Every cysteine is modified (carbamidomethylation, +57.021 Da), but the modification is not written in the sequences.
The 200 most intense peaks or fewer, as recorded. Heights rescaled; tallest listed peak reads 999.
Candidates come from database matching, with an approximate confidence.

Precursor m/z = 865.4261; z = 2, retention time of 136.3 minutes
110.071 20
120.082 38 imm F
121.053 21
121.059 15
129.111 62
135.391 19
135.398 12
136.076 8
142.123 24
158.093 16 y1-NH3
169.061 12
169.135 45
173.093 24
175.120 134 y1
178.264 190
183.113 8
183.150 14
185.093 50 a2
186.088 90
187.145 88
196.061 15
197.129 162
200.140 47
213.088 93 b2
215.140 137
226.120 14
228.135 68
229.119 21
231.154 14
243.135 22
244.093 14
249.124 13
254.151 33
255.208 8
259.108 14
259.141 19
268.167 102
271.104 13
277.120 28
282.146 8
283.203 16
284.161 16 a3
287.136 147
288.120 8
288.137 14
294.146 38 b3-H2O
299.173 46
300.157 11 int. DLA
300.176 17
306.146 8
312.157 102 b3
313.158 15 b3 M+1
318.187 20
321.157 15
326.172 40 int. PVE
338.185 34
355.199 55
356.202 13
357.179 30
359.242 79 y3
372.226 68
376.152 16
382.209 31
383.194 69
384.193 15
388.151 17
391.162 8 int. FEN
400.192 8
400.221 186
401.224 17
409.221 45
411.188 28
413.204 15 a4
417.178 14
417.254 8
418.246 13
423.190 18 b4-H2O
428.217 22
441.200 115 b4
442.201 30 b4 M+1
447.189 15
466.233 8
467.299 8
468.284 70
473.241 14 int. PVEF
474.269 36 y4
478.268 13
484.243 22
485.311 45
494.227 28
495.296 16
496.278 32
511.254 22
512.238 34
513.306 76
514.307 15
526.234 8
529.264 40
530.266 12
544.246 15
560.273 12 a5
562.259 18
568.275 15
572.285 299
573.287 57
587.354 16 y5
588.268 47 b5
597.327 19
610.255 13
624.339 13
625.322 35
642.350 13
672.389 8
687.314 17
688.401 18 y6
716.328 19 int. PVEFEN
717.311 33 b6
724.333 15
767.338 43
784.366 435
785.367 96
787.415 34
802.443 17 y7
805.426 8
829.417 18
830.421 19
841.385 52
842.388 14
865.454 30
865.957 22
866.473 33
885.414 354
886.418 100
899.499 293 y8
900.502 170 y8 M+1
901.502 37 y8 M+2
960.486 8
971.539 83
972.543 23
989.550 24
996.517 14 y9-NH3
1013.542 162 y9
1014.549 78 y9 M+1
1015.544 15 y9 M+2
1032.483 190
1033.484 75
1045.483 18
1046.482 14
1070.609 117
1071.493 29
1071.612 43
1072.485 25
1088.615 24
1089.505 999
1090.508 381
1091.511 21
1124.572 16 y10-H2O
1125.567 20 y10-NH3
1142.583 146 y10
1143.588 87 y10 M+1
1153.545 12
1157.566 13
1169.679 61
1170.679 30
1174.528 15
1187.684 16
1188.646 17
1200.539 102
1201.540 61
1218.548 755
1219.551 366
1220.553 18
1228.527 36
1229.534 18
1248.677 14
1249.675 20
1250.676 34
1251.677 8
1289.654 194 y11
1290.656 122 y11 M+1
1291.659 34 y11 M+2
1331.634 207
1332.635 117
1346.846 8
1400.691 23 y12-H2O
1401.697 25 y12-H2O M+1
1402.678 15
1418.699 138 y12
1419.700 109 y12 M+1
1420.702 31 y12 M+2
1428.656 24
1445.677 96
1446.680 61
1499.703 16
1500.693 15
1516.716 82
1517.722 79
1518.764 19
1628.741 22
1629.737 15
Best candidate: DPVEFENPNTIDLAR
Estimated confidence: confident
Mods: none
Elemental formula: C75H116N20O27
Calculated monoisotopic mass: 1728.8319 Da
Precursor mass error: +3.3 ppm
Explained intensity: 23%
Neutral mass: 1728.838 Da

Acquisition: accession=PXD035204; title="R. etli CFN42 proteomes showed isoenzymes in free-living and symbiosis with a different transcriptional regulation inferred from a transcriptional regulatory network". Sample: Rhizobium etli CFN 42. Sample details: strain: CFN42; material: bacteroids from root nodules; setting: symbiosis with Phaseolus vulgaris; time: 18 days post-inoculation. Digestion enzyme: trypsin. Fragmentation was carried out by HCD, with LTQ as the instrument.